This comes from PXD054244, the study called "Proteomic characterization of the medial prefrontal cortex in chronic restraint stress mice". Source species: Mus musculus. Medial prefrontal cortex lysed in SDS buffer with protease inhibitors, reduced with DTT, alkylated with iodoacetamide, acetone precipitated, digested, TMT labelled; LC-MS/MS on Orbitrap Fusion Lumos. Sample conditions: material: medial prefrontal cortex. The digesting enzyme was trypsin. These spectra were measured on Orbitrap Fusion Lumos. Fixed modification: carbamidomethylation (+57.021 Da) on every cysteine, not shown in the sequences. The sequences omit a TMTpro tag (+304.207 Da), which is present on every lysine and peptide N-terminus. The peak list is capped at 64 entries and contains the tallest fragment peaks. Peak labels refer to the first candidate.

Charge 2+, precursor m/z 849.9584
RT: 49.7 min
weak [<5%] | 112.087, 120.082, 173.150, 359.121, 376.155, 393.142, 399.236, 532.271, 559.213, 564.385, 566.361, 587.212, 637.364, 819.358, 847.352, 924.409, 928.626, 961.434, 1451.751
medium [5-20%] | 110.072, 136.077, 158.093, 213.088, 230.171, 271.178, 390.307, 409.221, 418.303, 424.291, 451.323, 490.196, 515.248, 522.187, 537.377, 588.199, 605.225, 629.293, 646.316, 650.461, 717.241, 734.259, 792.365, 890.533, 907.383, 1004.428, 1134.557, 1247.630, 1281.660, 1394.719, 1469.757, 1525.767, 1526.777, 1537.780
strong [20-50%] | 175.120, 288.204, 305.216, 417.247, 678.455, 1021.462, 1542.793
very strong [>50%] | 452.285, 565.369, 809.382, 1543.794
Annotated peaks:
| m/z | ion |
|---|---|
| 175.12 | y1 +R |
| 288.20 | y2 +I |
| 417.25 | y3 +E |
| 532.27 | y4 +D |
| 646.32 | y5 +N |
| 809.38 | y6 +Y |
| 924.41 | y7 +D |
| 1021.46 | y8 +P |
| 1247.63 | y10 +LI |
| 452.29 | b1 +F |
| 565.37 | b2 +L |
| 678.46 | b3 +I |
| 890.53 | b5 +PD |
| 158.09 | y1-17 |
| 271.18 | y2-17 |
| 399.24 | y3-18 |
| 515.25 | y4-17 |
| 629.29 | y5-17 |
| 907.38 | y7-17 |
| 1004.43 | y8-17 |
| 424.29 | a1 |
| 537.38 | a2 |
| 650.46 | a3 |
| 213.09 | int. PD |
| 359.12 | int. NDE |
| 393.14 | int. DYN |
| 490.20 | int. PDYN |
| 522.19 | int. YNDE |
| 605.23 | int. PDYND |
| 112.09 | immonium R-17 |
| 120.08 | immonium F |
| 136.08 | immonium Y |
| 305.22 | whole tag |
First choice: FLIPDYNDEIR
Estimated probability: 99%
Could also be: n/a
Modified residues: only the fixed ones
Chemical formula: C72[13C]7H120N16[15N]2O23
Theoretical neutral mass: 1697.8949 Da
Error: +4.3 ppm
Protein: KH domain-containing, RNA-binding, signal transduction-associated protein 3 (Khdrbs3, Q9R226)
Residues: 154-164
Species: Mus musculus
Measured neutral mass: 1697.902 Da